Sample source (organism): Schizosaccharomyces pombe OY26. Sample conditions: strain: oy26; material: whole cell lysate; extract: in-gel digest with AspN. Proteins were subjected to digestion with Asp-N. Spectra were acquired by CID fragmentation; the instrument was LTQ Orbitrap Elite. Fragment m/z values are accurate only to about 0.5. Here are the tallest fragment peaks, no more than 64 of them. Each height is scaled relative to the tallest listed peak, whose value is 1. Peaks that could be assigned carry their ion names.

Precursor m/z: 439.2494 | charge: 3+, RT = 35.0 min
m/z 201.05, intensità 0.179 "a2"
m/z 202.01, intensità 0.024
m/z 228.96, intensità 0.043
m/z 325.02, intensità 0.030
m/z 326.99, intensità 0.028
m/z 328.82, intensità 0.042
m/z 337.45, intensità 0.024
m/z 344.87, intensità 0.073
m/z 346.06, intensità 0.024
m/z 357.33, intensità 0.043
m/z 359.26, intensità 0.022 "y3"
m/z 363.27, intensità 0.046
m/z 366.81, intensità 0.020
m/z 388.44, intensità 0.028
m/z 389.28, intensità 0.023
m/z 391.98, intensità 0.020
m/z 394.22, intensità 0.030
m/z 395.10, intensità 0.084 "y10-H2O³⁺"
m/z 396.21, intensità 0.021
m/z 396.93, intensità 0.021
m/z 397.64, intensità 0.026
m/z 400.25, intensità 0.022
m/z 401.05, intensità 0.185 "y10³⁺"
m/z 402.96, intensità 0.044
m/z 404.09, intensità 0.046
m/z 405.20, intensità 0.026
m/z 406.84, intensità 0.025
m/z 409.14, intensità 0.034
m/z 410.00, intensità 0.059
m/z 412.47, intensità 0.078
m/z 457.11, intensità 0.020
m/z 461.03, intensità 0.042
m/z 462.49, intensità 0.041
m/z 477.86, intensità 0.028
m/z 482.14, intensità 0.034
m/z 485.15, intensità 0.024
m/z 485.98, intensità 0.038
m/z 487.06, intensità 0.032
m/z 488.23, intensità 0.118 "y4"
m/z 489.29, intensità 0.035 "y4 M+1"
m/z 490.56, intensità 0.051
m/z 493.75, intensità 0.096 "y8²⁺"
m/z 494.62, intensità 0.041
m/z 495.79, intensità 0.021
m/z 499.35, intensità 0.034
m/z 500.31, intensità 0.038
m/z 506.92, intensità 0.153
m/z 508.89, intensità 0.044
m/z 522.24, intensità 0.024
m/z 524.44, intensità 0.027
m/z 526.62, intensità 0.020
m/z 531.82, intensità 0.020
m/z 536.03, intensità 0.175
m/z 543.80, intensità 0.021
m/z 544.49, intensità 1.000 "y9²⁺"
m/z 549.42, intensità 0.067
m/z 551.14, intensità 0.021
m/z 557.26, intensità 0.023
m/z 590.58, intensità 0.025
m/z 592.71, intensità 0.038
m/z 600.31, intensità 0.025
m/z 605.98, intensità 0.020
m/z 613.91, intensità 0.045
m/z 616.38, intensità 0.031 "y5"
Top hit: DLTKNQKERIA
Probability correct: 99%
Molecular formula: C55H98N18O19 | Precursor error: +0.6 ppm | Backbone bonds with an ion: 6 of 10 | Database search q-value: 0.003 | Order taken from the database: K4-Q6, R9-A11